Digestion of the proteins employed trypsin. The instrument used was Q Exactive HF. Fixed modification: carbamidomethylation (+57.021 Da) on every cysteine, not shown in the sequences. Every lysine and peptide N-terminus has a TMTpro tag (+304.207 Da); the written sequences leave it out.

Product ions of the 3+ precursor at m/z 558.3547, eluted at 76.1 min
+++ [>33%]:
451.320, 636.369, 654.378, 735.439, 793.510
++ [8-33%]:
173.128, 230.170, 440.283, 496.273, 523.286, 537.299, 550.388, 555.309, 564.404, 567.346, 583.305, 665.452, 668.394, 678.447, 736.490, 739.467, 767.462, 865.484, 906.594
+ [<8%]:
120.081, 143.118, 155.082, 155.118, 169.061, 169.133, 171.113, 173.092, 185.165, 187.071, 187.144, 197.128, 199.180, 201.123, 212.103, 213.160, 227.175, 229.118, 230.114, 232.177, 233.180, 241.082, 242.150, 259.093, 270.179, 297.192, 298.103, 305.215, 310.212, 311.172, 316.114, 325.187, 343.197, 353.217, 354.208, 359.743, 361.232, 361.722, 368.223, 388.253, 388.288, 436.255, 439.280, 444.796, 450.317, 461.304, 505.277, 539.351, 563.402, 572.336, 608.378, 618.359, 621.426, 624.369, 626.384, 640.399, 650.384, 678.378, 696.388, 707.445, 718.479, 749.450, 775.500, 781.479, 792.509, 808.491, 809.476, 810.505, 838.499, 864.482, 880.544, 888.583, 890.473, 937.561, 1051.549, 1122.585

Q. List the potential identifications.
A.
- VYSILGATLK (99%)

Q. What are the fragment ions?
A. 143.118: int. LG-CO; 155.082: int. AT-H2O; 171.113: int. LG; 173.092: int. AT; 173.128: int. SI-CO; 199.180: int. IL-CO; 201.123: int. SI; 212.103: int. GAT-H2O; 227.175: int. IL; 230.114: int. GAT; 242.150: int. LGA; 305.215: intact tag; 343.197: int. LGAT; 359.743: y4-H2O++; 388.253: y5-H2O++; 444.796: y6-H2O++; 451.320: y1; 539.351: a2; 564.404: y2; 567.346: b2; 626.384: a3; 636.369: b3-H2O; 654.378: b3; 665.452: y3; 718.479: y4-H2O; 736.490: y4; 739.467: a4; 749.450: b4-H2O; 767.462: b4; 775.500: y5-H2O; 793.510: y5; 880.544: b5; 888.583: y6-H2O; 906.594: y6; 937.561: b6

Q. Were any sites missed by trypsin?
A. None were missed.

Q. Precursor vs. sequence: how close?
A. Taking 558.3546 as the calculated m/z, the error equals +0.1 ppm.

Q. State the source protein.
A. WD repeat-containing protein 1 (Wdr1, Q5RKI0), residues 471 to 480.

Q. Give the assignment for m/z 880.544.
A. The signal at m/z 880.544 is annotated b5: the first 5 residues (VYSIL), charge 1+.